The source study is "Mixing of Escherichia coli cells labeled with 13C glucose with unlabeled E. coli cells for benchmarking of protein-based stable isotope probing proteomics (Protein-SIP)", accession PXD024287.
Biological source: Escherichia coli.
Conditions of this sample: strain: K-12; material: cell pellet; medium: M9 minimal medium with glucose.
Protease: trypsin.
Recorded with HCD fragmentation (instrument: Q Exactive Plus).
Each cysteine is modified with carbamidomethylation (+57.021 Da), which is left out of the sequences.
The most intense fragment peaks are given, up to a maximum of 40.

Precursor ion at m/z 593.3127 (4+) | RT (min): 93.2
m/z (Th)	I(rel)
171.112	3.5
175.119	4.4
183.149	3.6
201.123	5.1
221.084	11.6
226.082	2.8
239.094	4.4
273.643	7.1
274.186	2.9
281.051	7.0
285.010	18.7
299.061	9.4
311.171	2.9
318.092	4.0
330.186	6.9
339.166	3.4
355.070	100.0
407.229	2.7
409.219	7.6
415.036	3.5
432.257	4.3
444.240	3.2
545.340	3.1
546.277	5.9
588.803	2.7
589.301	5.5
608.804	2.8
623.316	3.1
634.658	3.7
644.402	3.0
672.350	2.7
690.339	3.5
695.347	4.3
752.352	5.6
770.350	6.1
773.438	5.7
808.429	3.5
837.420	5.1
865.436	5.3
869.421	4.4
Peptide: QNLLDIESLKVDDLDIHAYR
Probability: 90%
Elemental formula: C104H168N28O35
Calculated mass: 2369.2227 Da
Error: -0.4 ppm
Intensity explained: 19%
Taxon: Escherichia coli
Residues whose order the peaks leave open: Q1-L3, D5-I6, E7-K10, V11-D13, L14-D15, A18-Y19
Assignments:
  175.119 y1+
  226.082 b2-NH3+
  273.643 y4++
  330.186 y5++
  339.166 b3-NH3+
  409.219 y3+
  444.240 y7++
  546.277 y4+
  608.804 y10++
  634.658 y16+++
  672.350 y17+++
  837.420 y14++